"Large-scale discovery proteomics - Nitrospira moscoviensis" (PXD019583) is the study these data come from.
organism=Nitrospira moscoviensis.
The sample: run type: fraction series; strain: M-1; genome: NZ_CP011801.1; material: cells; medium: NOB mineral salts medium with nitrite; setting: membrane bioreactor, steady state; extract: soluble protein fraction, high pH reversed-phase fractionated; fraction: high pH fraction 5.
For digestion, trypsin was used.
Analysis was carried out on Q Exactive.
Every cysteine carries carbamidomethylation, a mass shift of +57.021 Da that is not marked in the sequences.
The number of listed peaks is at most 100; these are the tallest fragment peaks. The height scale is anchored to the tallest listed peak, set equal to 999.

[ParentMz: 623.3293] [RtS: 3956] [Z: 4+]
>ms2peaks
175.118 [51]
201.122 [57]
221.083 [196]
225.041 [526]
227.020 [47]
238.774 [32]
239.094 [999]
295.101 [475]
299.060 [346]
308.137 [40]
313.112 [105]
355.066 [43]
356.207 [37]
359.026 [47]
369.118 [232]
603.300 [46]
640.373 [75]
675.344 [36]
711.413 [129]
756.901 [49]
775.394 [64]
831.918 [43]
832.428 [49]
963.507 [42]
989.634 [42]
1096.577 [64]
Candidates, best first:
1. IRDALAAVEQQQAHALTAAEVER, highly likely, 90%
Mods: none | Elemental formula: C105H176N34O36 | Monoisotopic mass: 2489.2986 Da | Precursor error: -4.2 ppm | Bond coverage: 6 of 22 | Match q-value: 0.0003 | Protein match: Chromosome partition protein Smc (smc, A0A0K2G869) | Taxon: Nitrospira moscoviensis | Measured neutral mass: 2489.288 Da
What each peak is: y_1 +R 175.118, y_5 603.300, y_7 +TA 775.394, y_10 +HAL 1096.577, b_6 640.373, b_7 +A 711.413, b_7(2+) 356.207, y_15-H2O(2+) 831.918